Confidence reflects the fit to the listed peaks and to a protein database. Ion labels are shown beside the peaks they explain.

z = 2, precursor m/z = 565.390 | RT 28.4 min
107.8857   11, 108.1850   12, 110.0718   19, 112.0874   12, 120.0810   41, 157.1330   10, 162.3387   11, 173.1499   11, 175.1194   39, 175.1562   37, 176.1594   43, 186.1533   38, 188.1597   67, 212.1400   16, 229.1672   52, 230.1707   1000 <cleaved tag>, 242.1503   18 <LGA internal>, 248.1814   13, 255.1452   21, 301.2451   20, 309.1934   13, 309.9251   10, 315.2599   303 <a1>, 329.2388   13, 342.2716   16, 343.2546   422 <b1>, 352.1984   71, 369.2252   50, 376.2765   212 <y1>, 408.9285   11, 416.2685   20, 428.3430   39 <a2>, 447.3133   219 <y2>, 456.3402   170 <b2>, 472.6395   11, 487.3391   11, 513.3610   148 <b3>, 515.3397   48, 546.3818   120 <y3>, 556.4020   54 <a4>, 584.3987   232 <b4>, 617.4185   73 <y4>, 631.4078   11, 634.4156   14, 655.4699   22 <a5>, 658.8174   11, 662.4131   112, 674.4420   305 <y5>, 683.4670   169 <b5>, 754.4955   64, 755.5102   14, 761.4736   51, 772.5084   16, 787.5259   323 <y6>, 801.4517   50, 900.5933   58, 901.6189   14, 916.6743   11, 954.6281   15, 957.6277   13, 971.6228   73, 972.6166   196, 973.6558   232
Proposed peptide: [+229.1629]-ILGAVAK[+229.1629]
Confidence: 0.95
Runners-up: n/a
Modified residues: a TMT 6/10/11-plex tag on the N-terminus and a TMT 6/10/11-plex tag on K7
Molecular formula: C47[13C]8H98N10[15N]2O12
Share of listed intensity explained: 69%
Bond coverage: 6 of 6
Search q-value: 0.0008
Probably co-isolated: [+229.1629]-VSVFVPPR/2 at m/z 565.35, with y1 175.1194, y3 369.2252, b2 416.2685, b3 515.3397, b4 662.4131, b5 761.4736

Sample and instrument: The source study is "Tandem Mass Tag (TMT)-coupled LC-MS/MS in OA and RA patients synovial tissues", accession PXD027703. The sample originates from Homo sapiens. Conditions of this sample: run type: fraction series; material: synovial tissue; mixed groups: rheumatoid arthritis pools and osteoarthritis pools; extract: high pH reversed-phase peptide fraction. The protease used was trypsin. Peptides were fragmented with HCD and the spectra were recorded on Q Exactive.